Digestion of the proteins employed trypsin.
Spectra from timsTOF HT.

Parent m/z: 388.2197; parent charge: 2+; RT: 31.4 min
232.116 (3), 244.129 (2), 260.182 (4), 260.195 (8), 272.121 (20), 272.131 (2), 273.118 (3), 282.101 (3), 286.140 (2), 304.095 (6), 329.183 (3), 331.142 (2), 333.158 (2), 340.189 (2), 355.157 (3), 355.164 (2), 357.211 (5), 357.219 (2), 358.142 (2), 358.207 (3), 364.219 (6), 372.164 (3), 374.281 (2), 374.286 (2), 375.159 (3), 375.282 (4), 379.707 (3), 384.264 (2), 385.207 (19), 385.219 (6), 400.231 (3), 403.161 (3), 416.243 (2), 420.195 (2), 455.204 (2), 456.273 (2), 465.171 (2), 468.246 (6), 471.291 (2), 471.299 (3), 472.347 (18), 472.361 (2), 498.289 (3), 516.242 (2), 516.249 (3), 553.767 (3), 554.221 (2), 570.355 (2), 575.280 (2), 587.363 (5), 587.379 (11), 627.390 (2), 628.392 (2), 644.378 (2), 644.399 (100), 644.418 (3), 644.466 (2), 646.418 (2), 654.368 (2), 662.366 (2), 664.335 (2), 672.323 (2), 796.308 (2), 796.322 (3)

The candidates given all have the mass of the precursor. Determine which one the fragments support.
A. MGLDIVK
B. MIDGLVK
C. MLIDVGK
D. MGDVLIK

Choice D (MGDVLIK). Looking at matched b and y ions, we get 2 for A, 1 for B, 1 for C and 7 for D.

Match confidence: very likely
Annotation: 260.195 is y2; 272.121 is int GDV; 304.095 is b3; 379.707 is precursor-NH3++; 385.207 is int GDVL; 403.161 is b4; 472.347 is y4; 516.249 is b5; 570.355 is y5-NH3; 587.379 is y5; 644.399 is y6